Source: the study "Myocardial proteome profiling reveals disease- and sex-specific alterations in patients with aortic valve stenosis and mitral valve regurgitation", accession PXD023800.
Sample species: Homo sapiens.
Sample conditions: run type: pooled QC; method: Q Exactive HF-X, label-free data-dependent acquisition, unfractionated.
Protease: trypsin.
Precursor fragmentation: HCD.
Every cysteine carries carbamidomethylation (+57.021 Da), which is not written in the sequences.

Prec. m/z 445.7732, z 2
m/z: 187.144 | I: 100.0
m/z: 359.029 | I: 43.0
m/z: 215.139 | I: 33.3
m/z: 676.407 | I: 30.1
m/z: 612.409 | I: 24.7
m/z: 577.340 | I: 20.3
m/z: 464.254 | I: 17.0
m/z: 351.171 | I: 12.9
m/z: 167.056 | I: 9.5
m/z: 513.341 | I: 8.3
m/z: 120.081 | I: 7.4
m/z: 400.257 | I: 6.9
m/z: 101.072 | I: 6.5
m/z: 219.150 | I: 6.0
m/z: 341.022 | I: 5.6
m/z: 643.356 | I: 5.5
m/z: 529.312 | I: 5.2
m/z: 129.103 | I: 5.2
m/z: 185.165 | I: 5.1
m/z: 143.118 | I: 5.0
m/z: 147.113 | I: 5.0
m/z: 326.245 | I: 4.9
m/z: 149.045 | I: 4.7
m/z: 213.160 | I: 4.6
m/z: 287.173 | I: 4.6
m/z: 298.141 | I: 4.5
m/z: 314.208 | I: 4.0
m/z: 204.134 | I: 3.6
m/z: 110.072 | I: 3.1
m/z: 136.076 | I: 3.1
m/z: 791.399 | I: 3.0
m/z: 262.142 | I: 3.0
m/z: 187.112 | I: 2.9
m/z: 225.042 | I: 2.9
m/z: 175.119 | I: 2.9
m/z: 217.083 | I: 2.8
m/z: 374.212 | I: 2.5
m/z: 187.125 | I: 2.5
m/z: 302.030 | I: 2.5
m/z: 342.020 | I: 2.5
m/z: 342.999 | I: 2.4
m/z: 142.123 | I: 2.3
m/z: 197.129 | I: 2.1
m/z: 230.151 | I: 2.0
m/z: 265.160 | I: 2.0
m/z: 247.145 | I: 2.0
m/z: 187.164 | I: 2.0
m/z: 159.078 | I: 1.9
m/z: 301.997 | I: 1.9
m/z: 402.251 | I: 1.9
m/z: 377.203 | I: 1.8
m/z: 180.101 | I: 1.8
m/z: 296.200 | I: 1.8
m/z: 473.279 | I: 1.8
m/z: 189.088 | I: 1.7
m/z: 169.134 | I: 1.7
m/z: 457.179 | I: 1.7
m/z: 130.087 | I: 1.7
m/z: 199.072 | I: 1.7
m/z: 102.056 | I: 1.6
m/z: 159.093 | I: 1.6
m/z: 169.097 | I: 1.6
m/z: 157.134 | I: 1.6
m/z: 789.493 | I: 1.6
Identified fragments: 129.10 is y1-H2O, 130.09 is y1-NH3, 147.11 is y1, 185.17 is internal LV-CO, 187.14 is a2, 197.13 is b2-H2O, 204.13 is y2, 213.16 is internal LV, 215.14 is b2, 287.17 is y3-CH4SO, 296.20 is b3-H2O, 314.21 is b3, 326.25 is internal LVL, 351.17 is y3, 374.21 is internal LLM[Oxidation], 400.26 is y4-CH4SO, 464.25 is y4, 473.28 is internal VLLM[Oxidation], 513.34 is y5-CH4SO, 577.34 is y5, 612.41 is y6-CH4SO, 676.41 is y6, 789.49 is y7
Best match: TLVLLM[Oxidation]GK
Estimated confidence: 0.99
Mods: oxidation on M6; Calculated mass: 889.5307 Da; Protein match: Profilin-1 (PFN1, P07737); Order taken from the database: none